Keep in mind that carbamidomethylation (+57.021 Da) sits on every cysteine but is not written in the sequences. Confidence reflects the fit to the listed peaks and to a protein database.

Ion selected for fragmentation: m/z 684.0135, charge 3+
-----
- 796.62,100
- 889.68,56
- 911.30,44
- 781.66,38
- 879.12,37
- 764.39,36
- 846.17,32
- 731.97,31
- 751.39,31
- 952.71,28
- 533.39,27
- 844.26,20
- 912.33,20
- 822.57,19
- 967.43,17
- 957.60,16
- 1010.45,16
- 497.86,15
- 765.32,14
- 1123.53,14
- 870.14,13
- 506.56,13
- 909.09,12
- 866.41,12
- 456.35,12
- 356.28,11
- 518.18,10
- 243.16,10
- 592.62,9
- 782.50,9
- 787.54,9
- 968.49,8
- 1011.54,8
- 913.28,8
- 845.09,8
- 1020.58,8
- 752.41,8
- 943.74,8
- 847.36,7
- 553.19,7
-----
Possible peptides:
#1 HIQNATVFTATDGSEALFK (0.99)
Modified residues: none
Chemical formula: C91H140N24O30
Monoisotopic mass: 2049.0167 Da
Bond coverage: 9 of 18
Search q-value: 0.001
Source protein: Cyclic AMP receptor protein,catabolite gene activator (Bd3056, Q6MIU2)
Location: 30-48
Protein's organism: Bdellovibrio bacteriovorus
Neutral mass: 2049.019 Da
Order taken from the database: H1-V7, G13-A16
Marked peaks: 456.35 is b8++, 497.86 is b9-H2O++, 506.56 is b9++, 533.39 is b10-H2O++, 592.62 is b11++, 751.39 is y7, 752.41 is y7 M+1, 764.39 is b7, 765.32 is b7 M+1, 822.57 is b16++, 866.41 is y8, 870.14 is b17-H2O++, 879.12 is b17++, 952.71 is b18++, 967.43 is y9, 968.49 is y9 M+1, 1020.58 is y10-H2O

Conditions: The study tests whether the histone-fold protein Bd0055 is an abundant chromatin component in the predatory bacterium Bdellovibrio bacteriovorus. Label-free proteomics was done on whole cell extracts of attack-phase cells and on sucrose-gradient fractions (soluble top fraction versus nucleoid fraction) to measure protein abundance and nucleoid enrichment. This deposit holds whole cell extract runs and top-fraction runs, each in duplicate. Experimental condition: organism: Bdellovibrio bacteriovorus; material: cells; extract: sucrose gradient top fraction (soluble cytosolic proteins); method: LTQ Orbitrap Velos, CID, 120 min stepped gradient. Digestion enzyme: trypsin. Fragmentation technique: CID. Fragment m/z values are accurate only to about 0.5.